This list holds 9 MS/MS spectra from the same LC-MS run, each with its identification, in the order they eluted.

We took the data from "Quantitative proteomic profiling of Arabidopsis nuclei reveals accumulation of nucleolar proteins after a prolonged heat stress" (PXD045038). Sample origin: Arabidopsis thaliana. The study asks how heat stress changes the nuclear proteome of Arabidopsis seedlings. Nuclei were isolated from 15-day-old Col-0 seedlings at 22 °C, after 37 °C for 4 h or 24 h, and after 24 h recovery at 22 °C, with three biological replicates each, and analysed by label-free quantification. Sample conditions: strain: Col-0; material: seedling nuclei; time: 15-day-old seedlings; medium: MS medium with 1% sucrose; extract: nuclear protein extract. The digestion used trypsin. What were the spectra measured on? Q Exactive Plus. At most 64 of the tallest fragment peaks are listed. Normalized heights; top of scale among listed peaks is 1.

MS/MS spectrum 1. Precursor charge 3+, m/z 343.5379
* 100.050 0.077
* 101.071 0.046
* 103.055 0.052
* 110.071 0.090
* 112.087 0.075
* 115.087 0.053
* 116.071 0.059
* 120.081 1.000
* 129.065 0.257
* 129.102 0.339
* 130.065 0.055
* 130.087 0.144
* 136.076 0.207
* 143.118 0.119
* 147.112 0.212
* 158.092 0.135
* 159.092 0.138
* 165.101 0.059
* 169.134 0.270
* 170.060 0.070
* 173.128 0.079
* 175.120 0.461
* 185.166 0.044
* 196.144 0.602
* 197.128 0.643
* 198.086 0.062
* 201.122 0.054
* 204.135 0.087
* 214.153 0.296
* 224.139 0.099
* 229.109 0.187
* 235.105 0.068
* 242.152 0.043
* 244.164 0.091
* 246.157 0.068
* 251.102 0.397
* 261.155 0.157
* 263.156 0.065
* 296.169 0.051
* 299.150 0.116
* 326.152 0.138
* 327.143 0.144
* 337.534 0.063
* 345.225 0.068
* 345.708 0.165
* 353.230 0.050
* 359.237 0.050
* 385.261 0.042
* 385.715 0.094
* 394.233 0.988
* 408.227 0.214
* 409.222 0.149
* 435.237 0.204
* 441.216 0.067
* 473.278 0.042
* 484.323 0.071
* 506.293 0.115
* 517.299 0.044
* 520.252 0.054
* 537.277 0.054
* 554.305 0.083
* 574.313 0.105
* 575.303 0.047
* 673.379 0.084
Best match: QIPVRPYR
Probability: 99%
Modified residues: none
Bond coverage: 4 of 7
What each peak is:
- 175.120: y1
- 435.237: y3
- 345.708: y5²⁺
- 394.233: y6²⁺
- 242.152: b2
- 158.092: y1-NH3
- 574.313: y4-NH3
- 673.379: y5-NH3
- 224.139: b2-H2O
- 101.071: a1
- 337.534: parent-H2O³⁺
- 353.230: PVR internal
- 112.087: imm(R-NH3)
- 136.076: imm(Y)

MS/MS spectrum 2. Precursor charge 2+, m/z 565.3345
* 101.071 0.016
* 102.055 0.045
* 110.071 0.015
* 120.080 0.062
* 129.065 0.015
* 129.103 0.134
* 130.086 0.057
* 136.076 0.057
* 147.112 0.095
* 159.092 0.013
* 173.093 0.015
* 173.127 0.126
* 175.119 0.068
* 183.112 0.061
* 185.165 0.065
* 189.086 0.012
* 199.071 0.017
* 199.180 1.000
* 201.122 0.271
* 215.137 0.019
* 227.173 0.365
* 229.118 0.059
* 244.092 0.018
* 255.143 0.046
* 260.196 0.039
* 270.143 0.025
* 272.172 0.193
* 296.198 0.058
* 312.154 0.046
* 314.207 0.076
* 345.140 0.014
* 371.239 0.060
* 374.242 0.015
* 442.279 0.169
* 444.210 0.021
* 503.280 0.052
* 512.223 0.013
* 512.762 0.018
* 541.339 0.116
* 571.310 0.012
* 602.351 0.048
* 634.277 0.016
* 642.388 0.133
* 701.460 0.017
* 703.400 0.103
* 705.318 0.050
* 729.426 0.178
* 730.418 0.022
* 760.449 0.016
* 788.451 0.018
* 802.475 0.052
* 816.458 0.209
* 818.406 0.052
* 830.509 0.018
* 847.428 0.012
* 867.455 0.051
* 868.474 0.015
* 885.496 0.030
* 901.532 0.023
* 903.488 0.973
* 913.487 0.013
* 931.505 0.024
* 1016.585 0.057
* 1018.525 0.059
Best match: LLSSSTVAVPR
Probability: 99%
Modified residues: none
Bond coverage: 10 of 10
What each peak is:
- 175.119: y1
- 272.172: y2
- 371.239: y3
- 442.279: y4
- 541.339: y5
- 642.388: y6
- 729.426: y7
- 816.458: y8
- 903.488: y9
- 1016.585: y10
- 227.173: b2
- 314.207: b3
- 255.143: y2-NH3
- 885.496: y9-H2O
- 296.198: b3-H2O
- 571.310: b6-H2O
- 199.180: a2
- 189.086: ST internal
Another precursor seems to contribute: LSEVTVENLK (2+, m/z 566.32): y1 147.112, b2 201.122, y2 260.196, y3 374.242, y4 503.280, y5 602.351, y6 703.400, y8 931.505

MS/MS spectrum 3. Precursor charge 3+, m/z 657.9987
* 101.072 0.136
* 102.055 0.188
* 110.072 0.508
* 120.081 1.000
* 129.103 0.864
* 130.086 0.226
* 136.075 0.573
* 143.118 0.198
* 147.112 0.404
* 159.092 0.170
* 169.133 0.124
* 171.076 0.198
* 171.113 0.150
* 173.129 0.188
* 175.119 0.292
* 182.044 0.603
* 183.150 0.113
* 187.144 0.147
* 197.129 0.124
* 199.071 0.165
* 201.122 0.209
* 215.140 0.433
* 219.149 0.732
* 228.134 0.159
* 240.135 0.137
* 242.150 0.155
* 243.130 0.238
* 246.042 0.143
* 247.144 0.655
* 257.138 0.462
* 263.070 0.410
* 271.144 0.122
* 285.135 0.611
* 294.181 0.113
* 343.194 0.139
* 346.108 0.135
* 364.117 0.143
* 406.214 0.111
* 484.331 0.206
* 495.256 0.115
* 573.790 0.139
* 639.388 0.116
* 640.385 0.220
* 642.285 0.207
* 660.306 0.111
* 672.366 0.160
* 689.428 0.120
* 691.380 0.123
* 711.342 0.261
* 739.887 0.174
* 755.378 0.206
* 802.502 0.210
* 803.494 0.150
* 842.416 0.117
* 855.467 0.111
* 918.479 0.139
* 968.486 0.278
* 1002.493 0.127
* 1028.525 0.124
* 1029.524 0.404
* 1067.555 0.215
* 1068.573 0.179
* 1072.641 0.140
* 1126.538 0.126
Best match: DM[+15.9949]TIQLKEELIM[+15.9949]NSFK
Probability: 99%
Modified residues: oxidation on M2 and oxidation on M12
Bond coverage: 8 of 15
What each peak is:
- 147.112: y1
- 294.181: y2
- 495.256: y4
- 642.285: y5
- 755.378: y6
- 1126.538: y9
- 855.467: y14²⁺
- 263.070: b2
- 364.117: b3
- 129.103: y1-H2O
- 130.086: y1-NH3
- 691.380: y6-CH4SO
- 739.887: y12-NH3²⁺
- 199.071: b2-CH4SO
- 346.108: b3-H2O
- 101.072: imm(Q)
- 102.055: imm(E)
- 120.081: imm(F)

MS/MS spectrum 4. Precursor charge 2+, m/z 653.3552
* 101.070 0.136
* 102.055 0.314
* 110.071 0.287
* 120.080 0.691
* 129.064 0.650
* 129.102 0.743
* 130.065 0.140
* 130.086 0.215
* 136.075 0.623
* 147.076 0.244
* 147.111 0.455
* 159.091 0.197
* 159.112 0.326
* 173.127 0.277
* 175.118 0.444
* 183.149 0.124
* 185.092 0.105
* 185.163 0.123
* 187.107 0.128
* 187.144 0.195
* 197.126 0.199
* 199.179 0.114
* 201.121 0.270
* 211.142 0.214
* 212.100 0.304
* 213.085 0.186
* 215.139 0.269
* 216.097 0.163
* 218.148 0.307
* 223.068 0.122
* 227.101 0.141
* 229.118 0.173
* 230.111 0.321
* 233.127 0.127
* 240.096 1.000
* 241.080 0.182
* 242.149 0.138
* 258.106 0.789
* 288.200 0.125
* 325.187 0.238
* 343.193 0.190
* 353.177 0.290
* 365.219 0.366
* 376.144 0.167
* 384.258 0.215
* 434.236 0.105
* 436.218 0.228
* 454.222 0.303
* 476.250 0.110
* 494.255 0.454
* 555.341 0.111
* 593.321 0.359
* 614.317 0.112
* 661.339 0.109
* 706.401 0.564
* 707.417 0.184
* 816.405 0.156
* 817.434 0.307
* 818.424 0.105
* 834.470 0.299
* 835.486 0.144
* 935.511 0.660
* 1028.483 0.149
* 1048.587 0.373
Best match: EQLTQLVEFAK
Probability: 99%
Modified residues: none
Bond coverage: 9 of 10
Protein match: LL-diaminopimelate aminotransferase, chloroplastic (DAP, Q93ZN9)
Residues: 253-263
What each peak is:
- 147.111: y1
- 218.148: y2
- 365.219: y3
- 494.255: y4
- 593.321: y5
- 706.401: y6
- 834.470: y7
- 935.511: y8
- 1048.587: y9
- 258.106: b2
- 129.102: y1-H2O
- 130.086: y1-NH3
- 201.121: y2-NH3
- 476.250: y4-H2O
- 817.434: y7-NH3
- 240.096: b2-H2O
- 241.080: b2-NH3
- 353.177: b3-H2O
- 454.222: b4-H2O
- 102.055: a1
- 230.111: a2
- 343.193: a3
- 187.144: LT-CO internal
- 197.126: LT-H2O internal
- 215.139: LT internal
- 229.118: VE internal
- 242.149: QL internal
- 101.070: imm(Q)
- 120.080: imm(F)

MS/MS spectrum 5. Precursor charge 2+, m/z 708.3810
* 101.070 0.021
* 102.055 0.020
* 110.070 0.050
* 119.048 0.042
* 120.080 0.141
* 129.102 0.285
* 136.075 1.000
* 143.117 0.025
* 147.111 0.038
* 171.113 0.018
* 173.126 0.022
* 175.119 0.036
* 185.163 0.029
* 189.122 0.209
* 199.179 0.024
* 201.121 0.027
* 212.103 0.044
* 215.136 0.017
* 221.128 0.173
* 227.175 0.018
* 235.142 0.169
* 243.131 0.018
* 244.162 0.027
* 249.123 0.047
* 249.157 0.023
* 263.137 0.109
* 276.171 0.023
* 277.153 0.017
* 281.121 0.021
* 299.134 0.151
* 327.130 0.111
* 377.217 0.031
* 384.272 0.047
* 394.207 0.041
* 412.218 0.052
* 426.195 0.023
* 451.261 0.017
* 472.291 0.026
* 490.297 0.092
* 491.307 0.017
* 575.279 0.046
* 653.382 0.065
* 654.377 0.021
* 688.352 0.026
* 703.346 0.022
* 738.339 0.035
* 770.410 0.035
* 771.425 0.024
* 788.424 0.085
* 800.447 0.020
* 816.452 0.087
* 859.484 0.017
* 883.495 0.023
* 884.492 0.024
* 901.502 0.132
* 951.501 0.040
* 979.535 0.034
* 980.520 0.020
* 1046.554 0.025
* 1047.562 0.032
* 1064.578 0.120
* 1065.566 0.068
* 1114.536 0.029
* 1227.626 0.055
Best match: TFKLPNSIYYVA
Probability: 99%
Modified residues: none
Bond coverage: 7 of 11
What each peak is:
- 189.122: y2
- 249.123: b2
- 377.217: b3
- 490.297: b4
- 788.424: b7
- 901.502: b8
- 451.261: b8²⁺
- 1064.578: b9
- 1227.626: b10
- 171.113: y2-H2O
- 472.291: b4-H2O
- 770.410: b7-H2O
- 883.495: b8-H2O
- 884.492: b8-NH3
- 1046.554: b9-H2O
- 1047.562: b9-NH3
- 221.128: a2
- 173.126: SI-CO internal
- 201.121: SI internal
- 212.103: PN internal
- 235.142: YV-CO internal
- 249.157: IY-CO internal
- 263.137: YV internal
- 276.171: FK internal
- 277.153: IY internal
- 281.121: PNS-H2O internal
- 299.134: PNS internal
- 327.130: YY internal
- 412.218: LPNS internal
- 575.279: PNSIY internal
- 738.339: PNSIYY internal
- 120.080: imm(F)
- 136.075: imm(Y)

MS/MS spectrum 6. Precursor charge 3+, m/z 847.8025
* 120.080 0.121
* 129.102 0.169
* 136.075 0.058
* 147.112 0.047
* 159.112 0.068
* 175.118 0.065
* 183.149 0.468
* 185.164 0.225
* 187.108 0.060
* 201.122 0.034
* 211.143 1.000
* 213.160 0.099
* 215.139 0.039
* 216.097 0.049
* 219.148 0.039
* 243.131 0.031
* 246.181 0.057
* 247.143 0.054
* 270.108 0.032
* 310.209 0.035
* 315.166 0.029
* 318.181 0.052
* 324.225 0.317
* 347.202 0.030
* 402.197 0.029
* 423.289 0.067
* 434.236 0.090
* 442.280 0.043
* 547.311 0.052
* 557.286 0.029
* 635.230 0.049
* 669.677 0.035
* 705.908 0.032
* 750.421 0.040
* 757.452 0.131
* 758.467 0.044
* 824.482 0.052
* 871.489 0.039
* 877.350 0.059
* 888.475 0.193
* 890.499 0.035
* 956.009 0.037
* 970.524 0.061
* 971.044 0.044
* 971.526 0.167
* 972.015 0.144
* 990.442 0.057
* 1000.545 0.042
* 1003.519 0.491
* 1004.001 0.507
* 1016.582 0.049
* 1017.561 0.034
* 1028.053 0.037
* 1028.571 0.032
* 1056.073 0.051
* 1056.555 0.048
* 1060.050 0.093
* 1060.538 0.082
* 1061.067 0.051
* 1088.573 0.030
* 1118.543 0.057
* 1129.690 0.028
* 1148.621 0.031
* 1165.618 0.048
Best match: VIPIIPGDYSDLELKPVGM[+15.9949]LEVK
Probability: 90%
Modified residues: oxidation on M19
Bond coverage: 9 of 22
What each peak is:
- 147.112: y1
- 246.181: y2
- 318.181: y5²⁺
- 888.475: y8
- 1016.582: y9
- 1003.519: y18²⁺
- 1060.050: y19²⁺
- 213.160: b2
- 310.209: b3
- 423.289: b4
- 1148.621: b21²⁺
- 129.102: y1-H2O
- 824.482: y8-CH4SO
- 1028.053: y19-CH4SO²⁺
- 185.164: a2
- 270.108: PGD internal
- 324.225: IPI internal
- 635.230: PGDYSD internal
- 136.075: imm(Y)

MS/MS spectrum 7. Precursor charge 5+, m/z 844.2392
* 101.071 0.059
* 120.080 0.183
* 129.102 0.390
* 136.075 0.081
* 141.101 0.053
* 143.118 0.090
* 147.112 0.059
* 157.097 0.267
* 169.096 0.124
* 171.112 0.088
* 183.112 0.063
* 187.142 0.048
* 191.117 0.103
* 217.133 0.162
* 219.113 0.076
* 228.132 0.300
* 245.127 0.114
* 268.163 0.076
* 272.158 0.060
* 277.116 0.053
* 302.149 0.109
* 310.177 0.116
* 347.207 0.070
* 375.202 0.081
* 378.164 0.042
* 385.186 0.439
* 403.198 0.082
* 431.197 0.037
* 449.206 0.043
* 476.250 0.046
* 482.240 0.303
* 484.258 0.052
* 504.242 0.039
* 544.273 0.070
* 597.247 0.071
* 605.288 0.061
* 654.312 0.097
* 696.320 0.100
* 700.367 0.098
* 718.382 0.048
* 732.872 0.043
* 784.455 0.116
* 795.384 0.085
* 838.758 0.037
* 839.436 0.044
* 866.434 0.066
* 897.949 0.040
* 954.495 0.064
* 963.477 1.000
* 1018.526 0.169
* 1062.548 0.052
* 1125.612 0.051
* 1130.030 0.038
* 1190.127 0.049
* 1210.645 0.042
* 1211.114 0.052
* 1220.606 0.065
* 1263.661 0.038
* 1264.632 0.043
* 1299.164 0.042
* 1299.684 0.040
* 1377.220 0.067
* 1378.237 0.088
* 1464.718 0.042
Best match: GVAFETIPVDLM[+15.9949]KGEHKQPAYLALQPFGTVPAVVDGDYK
Probability: 90%
Modified residues: oxidation on M12
Bond coverage: 16 of 38
Protein match: Glutathione S-transferase F9 (GSTF9, O80852)
Residues: 24-62
What each peak is:
- 147.112: y1
- 310.177: y2
- 597.247: y5
- 696.320: y6
- 795.384: y7
- 866.434: y8
- 963.477: y9
- 482.240: y9²⁺
- 1062.548: y10
- 1220.606: y12
- 1464.718: y14
- 732.872: y14²⁺
- 157.097: b2
- 228.132: b3
- 375.202: b4
- 504.242: b5
- 605.288: b6
- 718.382: b7
- 1377.220: b25²⁺
- 1018.526: y19-NH3²⁺
- 1299.164: y24-NH3²⁺
- 700.367: b7-H2O
- 129.102: a2
- 347.207: a4
- 476.250: a5
- 141.101: PA-CO internal
- 143.118: VA-CO internal
- 169.096: PA internal
- 171.112: VA internal
- 191.117: AF-CO internal
- 217.133: PF-CO internal
- 219.113: AF internal
- 245.127: PF internal
- 268.163: VPA internal
- 277.116: FE internal
- 302.149: PFG internal
- 378.164: FET internal
- 403.198: PFGT internal
- 101.071: imm(Q)
- 120.080: imm(F)
- 136.075: imm(Y)

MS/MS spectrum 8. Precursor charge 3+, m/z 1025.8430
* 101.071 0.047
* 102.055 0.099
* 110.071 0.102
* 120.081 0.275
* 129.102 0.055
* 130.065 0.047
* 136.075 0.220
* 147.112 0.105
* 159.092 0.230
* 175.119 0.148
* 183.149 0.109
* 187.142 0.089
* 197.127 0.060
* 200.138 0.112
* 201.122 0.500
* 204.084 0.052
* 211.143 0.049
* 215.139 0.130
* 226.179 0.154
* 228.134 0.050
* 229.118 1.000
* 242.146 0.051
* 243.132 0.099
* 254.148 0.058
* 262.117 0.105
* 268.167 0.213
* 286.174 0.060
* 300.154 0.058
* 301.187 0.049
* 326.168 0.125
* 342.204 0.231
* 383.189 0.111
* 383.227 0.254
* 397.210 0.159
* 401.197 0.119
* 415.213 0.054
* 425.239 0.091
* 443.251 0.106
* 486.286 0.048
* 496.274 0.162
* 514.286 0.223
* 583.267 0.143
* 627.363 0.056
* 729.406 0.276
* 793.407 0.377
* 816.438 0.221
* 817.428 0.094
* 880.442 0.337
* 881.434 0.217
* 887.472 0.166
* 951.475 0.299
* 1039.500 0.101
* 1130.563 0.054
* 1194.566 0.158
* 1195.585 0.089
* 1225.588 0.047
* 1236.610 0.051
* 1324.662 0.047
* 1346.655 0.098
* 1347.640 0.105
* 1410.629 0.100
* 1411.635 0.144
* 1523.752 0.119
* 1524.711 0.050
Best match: VELTAIDLQWM[+15.9949]HVLSEGWASPLGGFM[+15.9949]R
Probability: 99%
Modified residues: oxidation on M11 and oxidation on M26
Bond coverage: 13 of 26
Protein match: ATP sulfurylase 1, chloroplastic (APS1, Q9LIK9)
Residues: 81-107
What each peak is:
- 175.119: y1
- 583.267: y5
- 793.407: y7
- 397.210: y7²⁺
- 880.442: y8
- 951.475: y9
- 1194.566: y11
- 1410.629: y13
- 1523.752: y14
- 229.118: b2
- 342.204: b3
- 443.251: b4
- 514.286: b5
- 627.363: b6
- 729.406: y7-CH4SO
- 816.438: y8-CH4SO
- 887.472: y9-CH4SO
- 1346.655: y13-CH4SO
- 425.239: b4-H2O
- 496.274: b5-H2O
- 201.122: a2
- 183.149: PL-CO internal
- 211.143: PL internal
- 215.139: LT internal
- 228.134: LGG internal
- 262.117: GGF internal
- 268.167: PLG internal
- 286.174: LTA internal
- 300.154: AID internal
- 101.071: imm(Q)
- 102.055: imm(E)
- 110.071: imm(H)
- 120.081: imm(F)
- 159.092: imm(W)
- 1411.635: y13 isotope

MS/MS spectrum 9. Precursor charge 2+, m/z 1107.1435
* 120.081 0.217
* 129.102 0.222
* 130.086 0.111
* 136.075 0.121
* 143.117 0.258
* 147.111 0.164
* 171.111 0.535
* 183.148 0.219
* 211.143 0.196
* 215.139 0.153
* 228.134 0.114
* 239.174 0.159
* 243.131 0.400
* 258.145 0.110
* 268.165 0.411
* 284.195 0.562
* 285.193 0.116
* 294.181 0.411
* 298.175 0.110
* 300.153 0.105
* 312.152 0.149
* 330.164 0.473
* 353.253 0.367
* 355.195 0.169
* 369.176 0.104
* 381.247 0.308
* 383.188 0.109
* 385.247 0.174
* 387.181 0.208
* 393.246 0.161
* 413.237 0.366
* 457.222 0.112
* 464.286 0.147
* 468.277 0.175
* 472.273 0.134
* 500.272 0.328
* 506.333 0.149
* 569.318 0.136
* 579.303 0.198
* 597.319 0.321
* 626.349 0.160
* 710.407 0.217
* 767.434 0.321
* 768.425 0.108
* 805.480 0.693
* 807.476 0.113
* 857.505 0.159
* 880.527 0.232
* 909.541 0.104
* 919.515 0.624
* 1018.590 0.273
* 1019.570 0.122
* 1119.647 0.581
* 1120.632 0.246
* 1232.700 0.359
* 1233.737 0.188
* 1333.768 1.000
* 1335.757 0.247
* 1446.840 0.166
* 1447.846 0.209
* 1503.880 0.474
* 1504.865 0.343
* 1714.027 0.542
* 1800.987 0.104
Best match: AVIESPLGITLTVNPTTLVFK
Probability: 99%
Modified residues: none
Bond coverage: 16 of 20
What each peak is:
- 147.111: y1
- 294.181: y2
- 393.246: y3
- 506.333: y4
- 805.480: y7
- 919.515: y8
- 1018.590: y9
- 1119.647: y10
- 1333.768: y12
- 1446.840: y13
- 1503.880: y14
- 1714.027: y16
- 857.505: y16²⁺
- 171.111: b2
- 284.195: b3
- 413.237: b4
- 500.272: b5
- 597.319: b6
- 710.407: b7
- 767.434: b8
- 880.527: b9
- 129.102: y1-H2O
- 130.086: y1-NH3
- 579.303: b6-H2O
- 143.117: a2
- 472.273: a5
- 183.148: PL-CO internal
- 211.143: PL internal
- 215.139: IT internal
- 243.131: IE internal
- 268.165: PLG internal
- 298.175: SPL internal
- 300.153: PTT internal
- 312.152: IES-H2O internal
- 330.164: IES internal
- 355.195: SPLG internal
- 381.247: PLGI internal
- 120.081: imm(F)
- 1447.846: y13 isotope